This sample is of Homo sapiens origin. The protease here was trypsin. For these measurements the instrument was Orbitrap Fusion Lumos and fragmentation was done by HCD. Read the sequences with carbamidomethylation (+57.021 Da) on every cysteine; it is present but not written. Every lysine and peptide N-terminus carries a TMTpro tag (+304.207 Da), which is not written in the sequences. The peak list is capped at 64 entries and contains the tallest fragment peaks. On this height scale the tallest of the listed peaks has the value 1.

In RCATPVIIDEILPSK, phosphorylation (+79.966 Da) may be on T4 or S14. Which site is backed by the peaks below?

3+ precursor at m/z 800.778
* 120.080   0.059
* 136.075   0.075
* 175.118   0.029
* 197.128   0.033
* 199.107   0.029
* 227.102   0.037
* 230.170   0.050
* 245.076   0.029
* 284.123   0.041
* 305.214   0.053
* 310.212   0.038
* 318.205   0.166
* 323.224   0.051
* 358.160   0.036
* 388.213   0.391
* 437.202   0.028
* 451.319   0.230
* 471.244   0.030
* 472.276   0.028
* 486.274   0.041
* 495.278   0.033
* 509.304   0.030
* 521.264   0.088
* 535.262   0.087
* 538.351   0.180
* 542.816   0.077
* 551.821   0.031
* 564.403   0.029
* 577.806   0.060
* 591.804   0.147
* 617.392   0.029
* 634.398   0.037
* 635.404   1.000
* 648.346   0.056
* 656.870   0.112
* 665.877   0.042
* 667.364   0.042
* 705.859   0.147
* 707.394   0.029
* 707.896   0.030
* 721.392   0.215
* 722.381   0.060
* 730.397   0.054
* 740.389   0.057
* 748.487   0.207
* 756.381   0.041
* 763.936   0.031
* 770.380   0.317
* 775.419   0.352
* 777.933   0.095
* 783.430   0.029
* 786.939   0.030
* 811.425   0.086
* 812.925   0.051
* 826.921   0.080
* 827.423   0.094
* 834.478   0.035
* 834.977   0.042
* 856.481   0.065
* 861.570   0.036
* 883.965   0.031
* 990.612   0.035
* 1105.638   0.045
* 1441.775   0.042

The site turns out to be T4: RCAT(+79.97)PVIIDEILPSK. Compatible with y3 at 635.404, y4 at 748.487 and b10^2+ at 770.380: T4. Not compatible: S14.

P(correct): 0.99
What each peak is: internal-PV (197.13) | internal-DE (245.08) | tag ion (305.21) | internal-PVI (310.21) | y3^2+ (318.21) | internal-IDE (358.16) | b4-H3PO4^2+ (388.21) | b4^2+ (437.20) | y1 (451.32) | internal-IIDE (471.24) | b6-H3PO4^2+ (486.27) | b6^2+ (535.26) | y2 (538.35) | b7-H3PO4^2+ (542.82) | b7^2+ (591.80) | y3-H2O (617.39) | y3 (635.40) | b8^2+ (648.35) | b9-H3PO4^2+ (656.87) | internal-PVIIDE (667.36) | b9^2+ (705.86) | b10-H3PO4^2+ (721.39) | y4 (748.49) | b10^2+ (770.38) | b4-H3PO4 (775.42) | b11-H3PO4^2+ (777.93) | b11^2+ (826.92) | b11^2+ isotope (827.42) | b12-H3PO4^2+ (834.48) | b12-H3PO4^2+ isotope (834.98) | y5 (861.57) | y6 (990.61) | y7 (1105.64) | b10-H3PO4 (1441.78)